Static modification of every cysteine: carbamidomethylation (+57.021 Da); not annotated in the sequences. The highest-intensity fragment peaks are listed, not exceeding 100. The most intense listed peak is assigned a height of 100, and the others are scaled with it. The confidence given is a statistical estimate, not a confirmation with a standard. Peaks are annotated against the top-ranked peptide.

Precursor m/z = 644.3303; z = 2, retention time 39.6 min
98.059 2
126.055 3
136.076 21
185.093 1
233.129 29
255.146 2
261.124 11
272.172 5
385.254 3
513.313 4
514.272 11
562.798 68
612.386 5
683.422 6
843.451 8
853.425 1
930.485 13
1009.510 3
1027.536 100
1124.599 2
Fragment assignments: 272.172 -> y2, 385.254 -> y3, 513.313 -> y4, 612.386 -> y5, 683.422 -> y6, 843.451 -> y7, 930.485 -> y8, 1027.536 -> y9, 514.272 -> y9++, 1124.599 -> y10, 562.798 -> y10++, 261.124 -> b2, 255.146 -> y2-NH3, 233.129 -> a2, 185.093 -> internal PS, 136.076 -> immonium Y
Best match: YPPSCAVQLPR
Conf.: confident
PTMs: only the fixed ones
Chemical formula: C57H90N16O16S
Theoretical neutral mass: 1286.6441 Da
Mass error: +1.5 ppm
Matched intensity: 97%
Bond coverage: 9 of 10
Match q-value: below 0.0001
Source protein: Phenol 2-monooxygenase (SMACR_03046, A0A8S8ZU06)
Location: 428-438
Order taken from the database: P10-R11

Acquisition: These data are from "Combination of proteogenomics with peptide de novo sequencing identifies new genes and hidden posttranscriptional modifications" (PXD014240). The sample originates from Sordaria macrospora. Recorded for this sample: strain: R19027 (wild type); genotype: wild type; genome: PRJNA391581; material: mycelium; time: 7 days; medium: BMM liquid medium; method: trypsin digestion, pH 8. The peptides result from digestion with trypsin.